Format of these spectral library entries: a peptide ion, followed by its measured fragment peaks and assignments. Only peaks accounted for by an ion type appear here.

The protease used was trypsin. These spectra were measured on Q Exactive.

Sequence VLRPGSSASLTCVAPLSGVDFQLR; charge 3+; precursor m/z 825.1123
add_peak(173.13, 0.05) SL-CO internal
add_peak(175.12, 0.09) y(1)
add_peak(183.15, 0.10) PL-CO internal
add_peak(185.17, 0.03) a(2)
add_peak(201.12, 0.04) SL internal
add_peak(211.14, 0.05) PL internal
add_peak(276.14, 0.03) FQ internal
add_peak(298.18, 0.04) PLS internal
add_peak(369.26, 0.04) b(3)
add_peak(563.33, 0.15) y(4)
add_peak(678.36, 0.06) y(5)
add_peak(768.44, 0.04) b(8)
add_peak(777.43, 0.04) y(6)
add_peak(834.45, 0.17) y(7)
add_peak(837.46, 0.08) b(9)-H2O
add_peak(855.47, 0.10) b(9)
add_peak(921.48, 0.21) y(8)
add_peak(940.56, 0.04) a(10)
add_peak(950.54, 0.03) b(10)-H2O
add_peak(968.56, 0.08) b(10)
add_peak(1034.57, 0.06) y(9)
add_peak(1051.59, 0.07) b(11)-H2O
add_peak(1069.60, 0.08) b(11)
add_peak(1113.61, 0.05) y(10)-H2O
add_peak(1131.62, 1.00) y(10)
add_peak(1144.62, 0.03) a(12)
add_peak(1154.60, 0.18) b(12)-H2O
add_peak(1172.61, 0.16) b(12)
add_peak(1202.66, 0.18) y(11)
add_peak(1243.68, 0.11) a(13)
add_peak(1271.68, 0.24) b(13)
add_peak(1314.72, 0.08) a(14)
add_peak(1324.71, 0.05) b(14)-H2O
add_peak(1342.72, 0.44) b(14)
Reliability: high